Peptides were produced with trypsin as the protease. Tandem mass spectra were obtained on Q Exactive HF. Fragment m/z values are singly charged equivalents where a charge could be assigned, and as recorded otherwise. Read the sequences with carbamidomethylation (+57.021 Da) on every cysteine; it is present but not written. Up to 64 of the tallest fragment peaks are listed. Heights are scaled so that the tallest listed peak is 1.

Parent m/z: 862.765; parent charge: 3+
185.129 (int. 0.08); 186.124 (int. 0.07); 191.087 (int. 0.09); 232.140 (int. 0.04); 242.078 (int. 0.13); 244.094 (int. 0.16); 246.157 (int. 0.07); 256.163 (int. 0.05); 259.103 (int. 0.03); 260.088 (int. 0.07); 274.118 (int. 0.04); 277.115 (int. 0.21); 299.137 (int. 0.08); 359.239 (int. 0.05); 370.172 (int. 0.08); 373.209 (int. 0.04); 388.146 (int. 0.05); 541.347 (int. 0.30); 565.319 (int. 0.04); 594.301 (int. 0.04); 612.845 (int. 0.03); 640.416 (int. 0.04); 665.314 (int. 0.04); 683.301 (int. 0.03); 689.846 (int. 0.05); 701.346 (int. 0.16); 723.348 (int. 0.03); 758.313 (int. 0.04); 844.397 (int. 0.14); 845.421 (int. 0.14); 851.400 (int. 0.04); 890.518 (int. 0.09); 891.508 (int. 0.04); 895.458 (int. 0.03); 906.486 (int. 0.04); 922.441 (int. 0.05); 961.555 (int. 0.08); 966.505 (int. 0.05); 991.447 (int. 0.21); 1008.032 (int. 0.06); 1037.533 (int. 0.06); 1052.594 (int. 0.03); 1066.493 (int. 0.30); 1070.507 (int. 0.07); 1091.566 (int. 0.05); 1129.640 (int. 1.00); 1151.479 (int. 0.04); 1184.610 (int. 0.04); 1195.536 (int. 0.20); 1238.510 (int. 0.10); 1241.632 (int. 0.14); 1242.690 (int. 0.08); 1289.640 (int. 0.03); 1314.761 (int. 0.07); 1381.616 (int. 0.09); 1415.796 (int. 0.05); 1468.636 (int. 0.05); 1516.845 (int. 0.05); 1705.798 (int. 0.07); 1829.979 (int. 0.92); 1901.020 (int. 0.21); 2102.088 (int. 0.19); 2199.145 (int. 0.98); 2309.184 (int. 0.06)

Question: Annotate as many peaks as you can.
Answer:
  232.14 y2 +GR
  541.35 y5 +PLV
  640.42 y6 +V
  890.52 y8 +SY
  961.56 y9 +A
  1129.64 y11 +PA
  565.32 y11^2
  1314.76 y13 +GK
  1415.80 y14 +T
  1516.85 y15 +T
  1829.98 y18 +PTD
  1901.02 y19 +A
  1008.03 y20^2 +N
  2102.09 y21 +S
  2199.15 y22 +P
  260.09 b3 +GSD
  388.15 b4 +Q
  906.49 y18-H2O^2
  1091.57 y22-NH3^2
  2309.18 y23-H2O
  242.08 b3-H2O
  186.12 internal GK
  244.09 internal DQ
  299.14 internal PSN
  370.17 internal PSNA

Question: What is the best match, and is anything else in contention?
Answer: GSDQPSNAPTDTTGKPAASYVPLVGR 99%

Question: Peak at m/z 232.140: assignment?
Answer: At m/z 232.140: y2, corresponding to the last 2 residues (GR), charge 1+.

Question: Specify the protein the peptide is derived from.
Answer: LexA repressor (lexA2, A0ABY3YYS8), residues 123 to 148.

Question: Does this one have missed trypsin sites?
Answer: It has none.